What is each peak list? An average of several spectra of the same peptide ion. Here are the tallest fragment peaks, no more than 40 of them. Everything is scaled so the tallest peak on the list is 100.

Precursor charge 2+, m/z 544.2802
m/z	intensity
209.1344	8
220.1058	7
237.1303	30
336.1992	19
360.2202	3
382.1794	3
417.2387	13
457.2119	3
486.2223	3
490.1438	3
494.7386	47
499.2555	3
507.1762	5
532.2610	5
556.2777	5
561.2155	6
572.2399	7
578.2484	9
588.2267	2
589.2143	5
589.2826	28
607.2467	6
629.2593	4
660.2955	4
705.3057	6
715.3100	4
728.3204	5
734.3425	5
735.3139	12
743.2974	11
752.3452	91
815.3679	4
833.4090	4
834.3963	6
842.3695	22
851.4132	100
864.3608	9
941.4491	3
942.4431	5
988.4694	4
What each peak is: a2 = 209.1344 | b2 = 237.1303 | b3 = 336.1992 | y3 = 360.2202 | y4 = 417.2387 | int(HVYG) = 457.2119 | y9-NH3 2+ = 486.2223 | y9 2+ = 494.7386 | b4 = 499.2555 | y5 = 532.2610 | b5 = 556.2777 | y6 = 589.2826 | b7 = 728.3204 | y7-H2O = 734.3425 | y7-NH3 = 735.3139 | y7 = 752.3452 | y8-H2O = 833.4090 | y8-NH3 = 834.3963 | b8 = 842.3695 | y8 = 851.4132 | b9 = 941.4491 | y9 = 988.4694
Rank 1: VHVYGDGNVK
Est. probability: 99%
Calculated mass: 1086.5458 Da

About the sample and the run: Source organism: Zea mays. The spectra were recorded with CID fragmentation.